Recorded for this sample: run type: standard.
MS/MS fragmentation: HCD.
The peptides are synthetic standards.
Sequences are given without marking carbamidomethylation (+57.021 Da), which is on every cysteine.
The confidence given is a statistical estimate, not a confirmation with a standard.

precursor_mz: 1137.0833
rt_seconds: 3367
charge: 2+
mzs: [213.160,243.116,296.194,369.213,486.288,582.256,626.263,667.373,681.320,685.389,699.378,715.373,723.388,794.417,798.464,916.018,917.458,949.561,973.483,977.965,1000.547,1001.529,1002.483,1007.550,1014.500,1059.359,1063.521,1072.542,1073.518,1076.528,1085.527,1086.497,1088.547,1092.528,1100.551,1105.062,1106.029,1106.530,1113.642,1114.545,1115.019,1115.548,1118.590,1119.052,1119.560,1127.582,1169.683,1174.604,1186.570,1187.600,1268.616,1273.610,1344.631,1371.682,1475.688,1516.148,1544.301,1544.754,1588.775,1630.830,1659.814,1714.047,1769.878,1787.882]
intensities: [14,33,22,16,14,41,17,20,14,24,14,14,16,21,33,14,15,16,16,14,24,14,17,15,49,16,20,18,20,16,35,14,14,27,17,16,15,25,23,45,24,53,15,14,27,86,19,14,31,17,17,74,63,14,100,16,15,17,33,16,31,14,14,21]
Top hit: LVSSVQAIMASTAGYIVSTSCK (confidence 99%)
PTMs: only the fixed ones
Chemical formula: C97H165N25O33S2
Error: +3.4 ppm
Backbone bonds with an ion: 13 of 21
Residues whose order the peaks leave open: L1-V2, S3-V5, G14-Y15, S18-K22
Peak labels: 213.160: b2 | 369.213: b4-H2O | 486.288: b5 | 582.256: y5 | 667.373: b7-H2O | 681.320: y6 | 685.389: b7 | 794.417: y7 | 798.464: b8 | 1000.547: b10 | 1014.500: y9 | 1085.527: y10 | 1186.570: y11 | 1273.610: y12 | 1344.631: y13 | 1475.688: y14 | 1588.775: y15 | 1659.814: y16 | 1769.878: y17-H2O | 1787.882: y17